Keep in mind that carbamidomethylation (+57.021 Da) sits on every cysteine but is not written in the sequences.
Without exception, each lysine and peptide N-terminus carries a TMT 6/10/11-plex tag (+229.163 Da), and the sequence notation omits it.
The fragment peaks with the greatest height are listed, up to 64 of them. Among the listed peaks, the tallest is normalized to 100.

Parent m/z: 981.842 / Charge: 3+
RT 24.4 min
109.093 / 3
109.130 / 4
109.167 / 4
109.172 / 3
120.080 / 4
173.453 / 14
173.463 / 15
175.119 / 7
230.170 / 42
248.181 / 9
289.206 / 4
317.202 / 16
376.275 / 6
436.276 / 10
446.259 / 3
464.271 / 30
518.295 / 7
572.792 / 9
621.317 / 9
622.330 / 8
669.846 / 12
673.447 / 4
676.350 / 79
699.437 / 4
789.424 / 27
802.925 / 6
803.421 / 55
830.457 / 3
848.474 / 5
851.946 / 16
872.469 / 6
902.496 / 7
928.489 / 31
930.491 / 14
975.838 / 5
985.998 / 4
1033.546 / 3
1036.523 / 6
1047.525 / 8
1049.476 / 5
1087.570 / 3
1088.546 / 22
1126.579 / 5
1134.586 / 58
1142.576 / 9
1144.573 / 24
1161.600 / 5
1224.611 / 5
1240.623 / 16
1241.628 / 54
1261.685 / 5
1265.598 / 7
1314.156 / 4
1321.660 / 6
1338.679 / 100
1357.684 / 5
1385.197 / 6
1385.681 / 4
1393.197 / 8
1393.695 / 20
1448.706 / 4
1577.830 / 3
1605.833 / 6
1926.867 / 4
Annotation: 175.12 = y1 +R | 622.33 = y5 | 1047.53 = y9 | 1144.57 = y10 +P | 572.79 = y10++ | 1241.63 = y11 +P | 621.32 = y11++ | 1338.68 = y12 +P | 669.85 = y12++ | 848.47 = y13++ +K | 928.49 = y14++ +C | 986.00 = y15++ +D | 1036.52 = y16++ +T | 1134.59 = y18++ +PV | 1240.62 = y20++ +PD | 1314.16 = y21++ +F | 317.20 = b1 +S | 464.27 = b2 +F | 676.35 = b4 +PD | 872.47 = b6 +PV | 1088.55 = b8 +TD | 1605.83 = b10 +CK | 803.42 = b10++ | 851.95 = b11++ +P | 1161.60 = b17++ | 1385.20 = b21++ | 1224.61 = y11-NH3 | 1321.66 = y12-NH3 | 446.26 = b2-H2O | 289.21 = a1 | 436.28 = a2 | 1577.83 = a10 | 975.84 = precursor-H2O+++ | 518.30 = internal-CK | 930.49 = internal-PVTDCK | 120.08 = immonium F | 230.17 = cleaved tag
ID: SFPDPVTDCKPPPPAQEFQTAR (confidence 99%)
Modified residues: only the fixed ones; Elemental formula: C126[13C]8H205N31[15N]2O39S; Calculated monoisotopic mass: 2942.5002 Da; Share of listed intensity explained: 78%; Taxon: Homo sapiens; Precursor neutral mass: 2942.504 Da

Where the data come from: Organism(s): Homo sapiens. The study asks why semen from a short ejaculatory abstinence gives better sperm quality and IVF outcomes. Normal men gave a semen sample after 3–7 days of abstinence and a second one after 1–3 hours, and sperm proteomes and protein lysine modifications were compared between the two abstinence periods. Experimental condition: material: sperm from semen; clinical group: normal. Cleaved with trypsin. Instrument: Orbitrap Fusion (fragmentation by HCD).